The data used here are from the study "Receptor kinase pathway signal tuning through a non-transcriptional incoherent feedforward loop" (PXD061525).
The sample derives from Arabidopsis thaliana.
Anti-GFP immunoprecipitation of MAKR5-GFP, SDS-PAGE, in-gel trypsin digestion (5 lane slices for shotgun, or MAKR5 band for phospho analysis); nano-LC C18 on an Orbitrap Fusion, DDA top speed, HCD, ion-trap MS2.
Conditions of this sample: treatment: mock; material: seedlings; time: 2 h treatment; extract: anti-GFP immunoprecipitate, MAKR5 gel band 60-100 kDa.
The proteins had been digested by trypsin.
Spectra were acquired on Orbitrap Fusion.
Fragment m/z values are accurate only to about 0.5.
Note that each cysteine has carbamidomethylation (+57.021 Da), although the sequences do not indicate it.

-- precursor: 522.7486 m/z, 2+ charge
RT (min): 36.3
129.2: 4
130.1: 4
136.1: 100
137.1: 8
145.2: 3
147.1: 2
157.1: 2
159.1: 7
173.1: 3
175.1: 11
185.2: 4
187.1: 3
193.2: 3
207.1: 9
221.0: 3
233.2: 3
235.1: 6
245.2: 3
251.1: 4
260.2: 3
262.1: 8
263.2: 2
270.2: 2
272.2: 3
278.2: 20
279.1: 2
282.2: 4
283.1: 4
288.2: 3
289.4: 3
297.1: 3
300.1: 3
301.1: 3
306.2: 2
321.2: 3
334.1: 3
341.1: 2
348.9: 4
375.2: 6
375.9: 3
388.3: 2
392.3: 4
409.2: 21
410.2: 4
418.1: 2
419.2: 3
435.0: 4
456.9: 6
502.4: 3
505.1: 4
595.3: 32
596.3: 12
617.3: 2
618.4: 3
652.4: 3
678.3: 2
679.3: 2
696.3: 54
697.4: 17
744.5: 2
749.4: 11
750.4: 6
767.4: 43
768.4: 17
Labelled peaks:
ion	m/z
immonium Y	136.1
y(1)-H2O	157.1
immonium W	159.1
y(1)	175.1
y(2)	262.1
b(3)	278.2
y(3)	409.2
y(3) M+1	410.2
y(4)	595.3
y(4) M+1	596.3
y(5)-H2O	678.3
y(5)	696.3
y(5) M+1	697.4
y(6)-H2O	749.4
y(6)	767.4
y(6) M+1	768.4
Hits:
1. GGYATWFSR (99%)
Modifications: none
Chemical formula: C49H65N13O13
Calculated monoisotopic mass: 1043.4825 Da
Intensity explained: 68%
Precursor neutral mass: 1043.483 Da